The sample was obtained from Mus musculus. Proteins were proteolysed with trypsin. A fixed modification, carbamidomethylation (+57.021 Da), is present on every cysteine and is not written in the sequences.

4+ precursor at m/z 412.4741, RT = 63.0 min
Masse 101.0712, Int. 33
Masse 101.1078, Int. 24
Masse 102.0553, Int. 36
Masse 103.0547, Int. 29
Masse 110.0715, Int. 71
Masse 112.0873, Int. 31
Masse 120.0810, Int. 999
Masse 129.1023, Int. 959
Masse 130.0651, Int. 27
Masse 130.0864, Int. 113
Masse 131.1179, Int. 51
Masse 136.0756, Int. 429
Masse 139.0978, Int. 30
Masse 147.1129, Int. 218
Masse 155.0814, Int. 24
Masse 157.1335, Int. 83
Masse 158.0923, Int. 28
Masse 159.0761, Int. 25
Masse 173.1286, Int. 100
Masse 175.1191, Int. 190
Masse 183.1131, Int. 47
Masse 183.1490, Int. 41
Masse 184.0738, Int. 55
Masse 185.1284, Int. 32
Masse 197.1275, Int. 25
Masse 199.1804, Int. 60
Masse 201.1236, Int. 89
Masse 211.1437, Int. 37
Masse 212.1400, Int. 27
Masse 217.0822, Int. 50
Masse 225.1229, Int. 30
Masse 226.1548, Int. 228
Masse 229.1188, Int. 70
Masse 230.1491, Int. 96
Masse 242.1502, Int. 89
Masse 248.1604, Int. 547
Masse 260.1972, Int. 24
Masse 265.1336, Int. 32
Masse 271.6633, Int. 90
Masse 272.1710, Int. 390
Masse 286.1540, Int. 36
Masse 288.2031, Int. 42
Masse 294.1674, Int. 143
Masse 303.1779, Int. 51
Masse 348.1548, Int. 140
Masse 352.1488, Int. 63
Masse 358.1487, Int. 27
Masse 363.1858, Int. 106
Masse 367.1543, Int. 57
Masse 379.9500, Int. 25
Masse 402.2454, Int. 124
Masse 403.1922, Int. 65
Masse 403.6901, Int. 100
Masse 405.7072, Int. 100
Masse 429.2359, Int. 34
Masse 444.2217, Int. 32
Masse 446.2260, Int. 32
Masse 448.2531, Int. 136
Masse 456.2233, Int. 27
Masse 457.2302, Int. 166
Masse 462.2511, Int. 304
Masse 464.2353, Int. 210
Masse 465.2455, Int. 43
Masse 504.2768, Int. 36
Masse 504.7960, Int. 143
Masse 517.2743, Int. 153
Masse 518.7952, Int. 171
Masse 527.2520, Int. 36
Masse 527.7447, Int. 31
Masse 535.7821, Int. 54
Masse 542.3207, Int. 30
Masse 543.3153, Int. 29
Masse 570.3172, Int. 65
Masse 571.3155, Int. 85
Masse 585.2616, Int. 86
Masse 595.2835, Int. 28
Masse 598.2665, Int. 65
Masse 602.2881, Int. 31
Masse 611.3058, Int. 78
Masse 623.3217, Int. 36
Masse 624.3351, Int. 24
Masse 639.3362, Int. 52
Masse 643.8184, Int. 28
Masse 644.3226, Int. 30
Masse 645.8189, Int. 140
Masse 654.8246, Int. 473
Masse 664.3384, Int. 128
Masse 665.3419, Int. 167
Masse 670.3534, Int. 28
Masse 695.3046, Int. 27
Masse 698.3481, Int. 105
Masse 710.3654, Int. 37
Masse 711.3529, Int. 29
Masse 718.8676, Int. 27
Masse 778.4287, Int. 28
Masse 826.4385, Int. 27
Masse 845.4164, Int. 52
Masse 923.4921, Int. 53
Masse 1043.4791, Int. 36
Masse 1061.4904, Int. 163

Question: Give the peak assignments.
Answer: 147.1129 y1, 248.1604 y2, 363.1858 y3, 464.2353 y4, 611.3058 y5, 654.8246 y11 2+, 718.8676 y12 2+, 211.1437 b2, 923.4921 b8, 462.2511 b8 2+, 518.7952 b9 2+, 129.1023 y1-H2O, 130.0864 y1-NH3, 230.1491 y2-H2O, 446.2260 y4-H2O, 645.8189 y11-H2O 2+, 710.3654 y12-NH3 2+, 183.1490 a2, 456.2233 internal PSRD, 585.2616 internal PSRDE, 698.3481 internal PSRDEL, 101.1078 imm. K, 102.0553 imm. E, 112.0873 imm. R-NH3, 120.0810 imm. F

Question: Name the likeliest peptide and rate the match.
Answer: IPKPSRDELFTDTK
Conf.: 99%
Runners-up: none
Further peaks fit a co-eluting peptide: RHYLFDVQR, 3+, precursor 411.89. Ions: 175.1191 y1, 294.1674 b2, 303.1779 y2, 402.2454 y3, 457.2302 b3, 517.2743 y4, 570.3172 b4, 664.3384 y5